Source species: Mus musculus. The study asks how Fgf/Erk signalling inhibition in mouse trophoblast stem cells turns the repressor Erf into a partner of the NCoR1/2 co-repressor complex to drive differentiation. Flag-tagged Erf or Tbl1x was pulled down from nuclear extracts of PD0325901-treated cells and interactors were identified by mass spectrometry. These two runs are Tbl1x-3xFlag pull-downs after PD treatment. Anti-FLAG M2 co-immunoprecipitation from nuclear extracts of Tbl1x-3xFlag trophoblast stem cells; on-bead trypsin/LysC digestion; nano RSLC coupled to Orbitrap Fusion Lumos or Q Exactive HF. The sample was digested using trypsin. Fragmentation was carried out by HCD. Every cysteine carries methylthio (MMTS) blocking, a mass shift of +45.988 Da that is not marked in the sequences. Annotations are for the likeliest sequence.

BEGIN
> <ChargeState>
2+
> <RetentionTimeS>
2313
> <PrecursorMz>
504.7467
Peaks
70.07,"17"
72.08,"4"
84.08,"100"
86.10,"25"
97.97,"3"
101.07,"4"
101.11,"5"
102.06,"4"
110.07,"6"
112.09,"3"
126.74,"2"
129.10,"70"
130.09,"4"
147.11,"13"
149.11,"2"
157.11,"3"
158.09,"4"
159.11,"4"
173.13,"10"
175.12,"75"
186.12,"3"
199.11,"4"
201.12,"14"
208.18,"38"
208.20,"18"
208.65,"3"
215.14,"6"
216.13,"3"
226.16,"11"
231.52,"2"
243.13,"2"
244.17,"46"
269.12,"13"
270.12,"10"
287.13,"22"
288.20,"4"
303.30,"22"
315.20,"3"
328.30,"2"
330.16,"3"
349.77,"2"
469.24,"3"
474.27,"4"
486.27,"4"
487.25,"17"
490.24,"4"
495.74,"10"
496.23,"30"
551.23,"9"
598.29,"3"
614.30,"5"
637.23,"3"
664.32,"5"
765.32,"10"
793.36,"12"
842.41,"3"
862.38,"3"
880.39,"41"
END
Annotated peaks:
* 70.07 = imm(P)
* 84.08 = imm(K-NH3)
* 86.10 = imm(L/I)
* 101.11 = a1
* 102.06 = imm(E)
* 129.10 = y1-H2O
* 130.09 = y1-NH3
* 147.11 = y1
* 199.11 = b2-NH3
* 216.13 = b2
* 226.16 = y2-H2O
* 244.17 = y2
* 315.20 = y3
* 330.16 = internal SEL
* 495.74 = prec-H2O^2
* 496.23 = prec-NH3^2
* 551.23 = y5
* 664.32 = y6
* 765.32 = b7
* 793.36 = y7
* 862.38 = b8
* 880.39 = y8
Putative peptide: KSELSCAPK
Assignment confidence: secure, 99%
Also possible: none in contention
Molecular formula: C41H73N11O14S2; Monoisotopic mass: 1007.4780 Da; Explained intensity: 57%; Backbone bonds with an ion: 7 of 8